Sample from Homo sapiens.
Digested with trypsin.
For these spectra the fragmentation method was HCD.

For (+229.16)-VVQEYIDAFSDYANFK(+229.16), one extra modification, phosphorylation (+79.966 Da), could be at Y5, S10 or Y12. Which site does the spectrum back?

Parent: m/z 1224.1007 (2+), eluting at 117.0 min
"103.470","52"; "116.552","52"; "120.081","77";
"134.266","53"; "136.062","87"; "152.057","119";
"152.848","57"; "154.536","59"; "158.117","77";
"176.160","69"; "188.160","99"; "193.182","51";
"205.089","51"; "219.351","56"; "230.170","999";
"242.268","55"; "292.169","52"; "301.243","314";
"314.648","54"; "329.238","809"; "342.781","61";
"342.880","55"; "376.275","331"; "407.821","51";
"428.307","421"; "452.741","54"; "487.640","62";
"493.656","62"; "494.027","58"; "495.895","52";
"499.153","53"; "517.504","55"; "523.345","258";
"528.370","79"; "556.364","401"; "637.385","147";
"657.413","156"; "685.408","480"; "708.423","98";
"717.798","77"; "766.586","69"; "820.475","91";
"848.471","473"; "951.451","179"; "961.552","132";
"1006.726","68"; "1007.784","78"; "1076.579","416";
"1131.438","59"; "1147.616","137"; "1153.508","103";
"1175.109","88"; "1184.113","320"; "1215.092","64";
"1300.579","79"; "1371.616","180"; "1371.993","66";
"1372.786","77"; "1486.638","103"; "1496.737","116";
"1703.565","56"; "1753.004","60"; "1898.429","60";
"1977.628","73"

It is Y12, and not S10, that fits y5 at 951.451 and b11 at 1496.737. Y12 fits b5 at 848.471, b7 at 1076.579 and y9 at 1371.616; the alternative, Y5, fails to. The modified site is Y12, giving (+229.16)-VVQEYIDAFSDY(+79.97)ANFK(+229.16).

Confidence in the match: very high
Peaks accounted for:
120.081  imm(F)
230.170  intact tag
301.243  a1
329.238  b1
376.275  y1
428.307  b2
523.345  y2
528.370  a3
556.364  b3
637.385  y3
657.413  a4
685.408  b4
708.423  y4
820.475  a5
848.471  b5
951.451  y5
961.552  b6
1076.579  b7
1147.616  b8
1153.508  y7
1175.109  precursor-H3PO4^2
1215.092  precursor-H2O^2
1300.579  y8
1371.616  y9
1486.638  y10
1496.737  b11